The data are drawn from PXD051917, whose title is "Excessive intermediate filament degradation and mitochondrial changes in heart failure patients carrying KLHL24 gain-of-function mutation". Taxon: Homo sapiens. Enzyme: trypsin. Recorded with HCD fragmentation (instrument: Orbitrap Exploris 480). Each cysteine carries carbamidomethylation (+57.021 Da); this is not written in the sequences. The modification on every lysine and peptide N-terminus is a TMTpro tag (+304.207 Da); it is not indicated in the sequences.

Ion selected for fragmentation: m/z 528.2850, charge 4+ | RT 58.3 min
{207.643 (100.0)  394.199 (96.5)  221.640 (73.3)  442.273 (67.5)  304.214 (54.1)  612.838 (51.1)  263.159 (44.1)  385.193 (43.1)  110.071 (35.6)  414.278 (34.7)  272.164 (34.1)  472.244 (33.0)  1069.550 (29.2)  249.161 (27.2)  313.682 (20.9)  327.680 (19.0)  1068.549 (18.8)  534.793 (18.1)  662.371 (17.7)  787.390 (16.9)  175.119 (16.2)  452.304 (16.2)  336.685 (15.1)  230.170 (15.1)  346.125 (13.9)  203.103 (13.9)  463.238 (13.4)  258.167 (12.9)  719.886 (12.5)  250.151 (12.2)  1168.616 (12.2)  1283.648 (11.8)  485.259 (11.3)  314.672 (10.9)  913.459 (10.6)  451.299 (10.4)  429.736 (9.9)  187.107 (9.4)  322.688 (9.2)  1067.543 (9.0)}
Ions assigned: 394.199 [b4++] | 221.640 [b1++] | 442.273 [b1] | 304.214 [y2++] | 612.838 [y8++] | 263.159 [b2-H2O++] | 385.193 [b4-H2O++] | 110.071 [immonium H] | 414.278 [a1] | 272.164 [b2++] | 472.244 [b6++] | 327.680 [b3-H2O++] | 534.793 [y6++] | 662.371 [y9++] | 787.390 [b4] | 175.119 [y1] | 336.685 [b3++] | 346.125 [internal TED] | 463.238 [b6-H2O++] | 719.886 [y10++] | 1283.648 [b9-H2O] | 485.259 [y5++]
Candidates, best first:
* HTEDVGVVCSDKR - almost certain, 99%
Protein match: Lysyl oxidase homolog 2 (LOXL2, Q9Y4K0); Protein positions: 150-162; Precursor neutral mass: 2109.111 Da; Stretches of unproven order: C9-D11